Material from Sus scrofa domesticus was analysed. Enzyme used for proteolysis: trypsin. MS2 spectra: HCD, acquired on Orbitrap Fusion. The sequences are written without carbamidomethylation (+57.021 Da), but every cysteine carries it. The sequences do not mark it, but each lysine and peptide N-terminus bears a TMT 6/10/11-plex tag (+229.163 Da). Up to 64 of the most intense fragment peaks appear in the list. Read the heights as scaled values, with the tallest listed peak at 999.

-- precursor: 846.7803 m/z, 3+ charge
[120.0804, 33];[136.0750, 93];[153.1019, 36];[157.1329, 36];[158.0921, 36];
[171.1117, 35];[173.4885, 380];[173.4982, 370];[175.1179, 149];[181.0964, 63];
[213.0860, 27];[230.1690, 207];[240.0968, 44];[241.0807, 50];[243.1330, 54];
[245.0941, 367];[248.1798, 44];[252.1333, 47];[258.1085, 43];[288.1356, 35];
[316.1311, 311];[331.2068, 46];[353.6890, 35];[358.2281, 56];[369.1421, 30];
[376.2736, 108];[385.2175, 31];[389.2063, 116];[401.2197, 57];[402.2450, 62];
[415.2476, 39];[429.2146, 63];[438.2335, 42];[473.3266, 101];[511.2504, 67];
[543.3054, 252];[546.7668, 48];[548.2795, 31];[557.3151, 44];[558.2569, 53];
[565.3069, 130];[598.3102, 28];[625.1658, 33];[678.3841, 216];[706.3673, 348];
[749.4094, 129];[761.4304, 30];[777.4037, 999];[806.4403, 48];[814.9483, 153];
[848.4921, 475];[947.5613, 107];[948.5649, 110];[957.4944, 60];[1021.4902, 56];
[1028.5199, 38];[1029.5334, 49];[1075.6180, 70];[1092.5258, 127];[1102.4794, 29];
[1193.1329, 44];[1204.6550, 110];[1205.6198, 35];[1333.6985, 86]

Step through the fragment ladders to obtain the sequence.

Precursor: m/z 846.7803; charge: 3+; neutral mass: 2537.319 Da.

With water plus a proton (19.018) as the starting point, the y ladder from the C-terminus reads:
y1 175.1179: +156.1001 = R
y(n) 331.2068: +156.0889 = maybe R, or G + V; order not shown
y(n) 402.2450: +71.0382 = A
y(n) 565.3069: +163.0619 = Y
y(n) 678.3841: +113.0772 = L/I
y(n) 848.4921: +170.1080 = maybe A + V, or G + L/I; order not shown
y(n) 947.5613: +99.0692 = V
y(n) 1075.6180: +128.0567 = Q
y(n) 1204.6550: +129.0370 = E
y(n) 1333.6985: +129.0435 = E
Remaining mass between the last y ion and MH+: 1204.63 = a gap that this step does not resolve

From the N-terminus, the b series, with one proton (1.007) as its origin:
b1 358.2281: +357.2208 = Q with the terminal +229.16
b2 415.2476: +57.0195 = G
b3 543.3054: +128.0578 = Q
b4 706.3673: +163.0619 = Y
b5 777.4037: +71.0364 = A
b7 1021.4902: +244.0865 = maybe D + E, or M(+15.99) + P; order not shown
b8 1092.5258: +71.0356 = A
b9 1205.6198: +113.0940 = L/I

Sequence with mass gaps: QGQYA[gap 244.0865]ALEEQV[gap 170.1080]LYA[gap 156.0889]R. I and L are not distinguished.

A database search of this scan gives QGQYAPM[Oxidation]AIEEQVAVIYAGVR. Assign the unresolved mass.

244.0865 Da is PM[Oxidation], whose residues add up to 244.088.
170.1080 Da is AV, whose residues add up to 170.106.
156.0889 Da is GV, whose residues add up to 156.090.
Total: 2537.315 Da calculated, 2537.319 Da from the precursor.

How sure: 0.99
Peak labels: y1 at 175.12; y3 at 331.21; y4 at 402.25; y5 at 565.31; y6 at 678.38; y8 at 848.49; y9 at 947.56; y10 at 1075.62; y11 at 1204.66; y12 at 1333.70; b1 at 358.23; b2 at 415.25; b3 at 543.31; b4 at 706.37; b5 at 777.40; b7 at 1021.49; b8 at 1092.53; b9 at 1205.62; y1-NH3 at 158.09; y4-NH3 at 385.22; y5-NH3 at 548.28; b7-CH4SO at 957.49; a5 at 749.41; VA internal at 171.11; EQ-H2O internal at 240.10; IE internal at 243.13; PM[Oxidation] internal at 245.09; EQ internal at 258.11; APM[Oxidation] internal at 316.13; PM[Oxidation]AI internal at 429.21; PM[Oxidation]AIE internal at 558.26; imm. Y at 136.08; whole tag at 230.17; y9 iso1 at 948.56